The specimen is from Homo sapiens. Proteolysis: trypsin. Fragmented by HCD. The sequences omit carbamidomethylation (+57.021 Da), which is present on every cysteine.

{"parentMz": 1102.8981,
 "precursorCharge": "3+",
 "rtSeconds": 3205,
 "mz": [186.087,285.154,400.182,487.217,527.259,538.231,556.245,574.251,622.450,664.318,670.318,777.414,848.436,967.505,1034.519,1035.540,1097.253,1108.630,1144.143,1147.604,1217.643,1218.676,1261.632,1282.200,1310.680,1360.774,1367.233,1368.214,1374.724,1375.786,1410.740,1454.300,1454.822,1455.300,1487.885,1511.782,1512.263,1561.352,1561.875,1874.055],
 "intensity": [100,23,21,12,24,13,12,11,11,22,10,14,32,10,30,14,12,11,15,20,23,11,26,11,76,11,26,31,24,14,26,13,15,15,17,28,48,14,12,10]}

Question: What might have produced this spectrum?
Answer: ANVDSSIGEFAVDKGTEVIINLWALHHNEK
Probability: 99%
Other contenders: none found

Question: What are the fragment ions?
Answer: y4 527.259 | y5 +H 664.318 | y6 +L 777.414 | y7 +A 848.436 | y8 +W 1034.519 | y9 +L 1147.604 | y10 +N 1261.632 | y11 +I 1374.724 | y21^2 1217.643 | y23^2 +GE 1310.680 | y24^2 +I 1367.233 | y25^2 +S 1410.740 | y27^2 +DS 1511.782 | b2 +AN 186.087 | b3 +V 285.154 | b4 +D 400.182 | b5 +S 487.217 | b6 +S 574.251 | b6-H2O 556.245 | b7-NH3 670.318

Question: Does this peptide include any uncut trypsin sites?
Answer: Yes; the enzyme missed 1, after K14.

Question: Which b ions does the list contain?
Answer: b2, b3, b4, b5 and b6.

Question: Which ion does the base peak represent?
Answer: What appears at m/z 186.087 is b2, namely the first 2 residues (AN), charge 1+.